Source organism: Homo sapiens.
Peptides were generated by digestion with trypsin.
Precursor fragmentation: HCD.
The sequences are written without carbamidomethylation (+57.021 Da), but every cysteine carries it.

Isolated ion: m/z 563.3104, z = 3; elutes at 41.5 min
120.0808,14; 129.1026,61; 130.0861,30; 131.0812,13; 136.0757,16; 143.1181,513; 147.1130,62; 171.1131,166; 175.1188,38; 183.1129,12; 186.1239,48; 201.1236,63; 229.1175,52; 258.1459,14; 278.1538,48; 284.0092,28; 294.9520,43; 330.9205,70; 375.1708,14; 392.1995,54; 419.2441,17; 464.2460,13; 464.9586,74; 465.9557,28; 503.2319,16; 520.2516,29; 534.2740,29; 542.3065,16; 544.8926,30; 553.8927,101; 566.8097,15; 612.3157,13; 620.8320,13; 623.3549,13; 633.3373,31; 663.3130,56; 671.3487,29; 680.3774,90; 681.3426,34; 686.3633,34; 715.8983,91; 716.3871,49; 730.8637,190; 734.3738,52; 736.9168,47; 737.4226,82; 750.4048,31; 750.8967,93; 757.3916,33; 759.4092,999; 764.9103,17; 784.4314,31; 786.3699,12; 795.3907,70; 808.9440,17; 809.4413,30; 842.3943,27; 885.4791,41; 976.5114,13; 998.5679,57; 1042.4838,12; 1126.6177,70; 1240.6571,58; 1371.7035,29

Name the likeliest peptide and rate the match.
AVSANIRELTLQNMK (prob. 99%)

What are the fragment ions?
129.1026 y(1)-H2O, 130.0861 y(1)-NH3, 143.1181 a(2), 147.1130 y(1), 171.1131 b(2), 258.1459 b(3), 278.1538 y(2), 375.1708 y(3)-NH3, 392.1995 y(3), 503.2319 y(4)-NH3, 520.2516 y(4), 566.8097 y(9)(2+), 623.3549 y(10)(2+), 633.3373 y(5), 680.3774 y(11)(2+), 715.8983 y(12)(2+), 716.3871 y(6)-H2O, 734.3738 y(6), 750.4048 y(13)-H2O(2+), 750.8967 y(13)-NH3(2+), 759.4092 y(13)(2+), 808.9440 y(14)(2+), 809.4413 y(14)(2+) iso1, 976.5114 y(8)

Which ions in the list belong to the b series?
b2 and b3.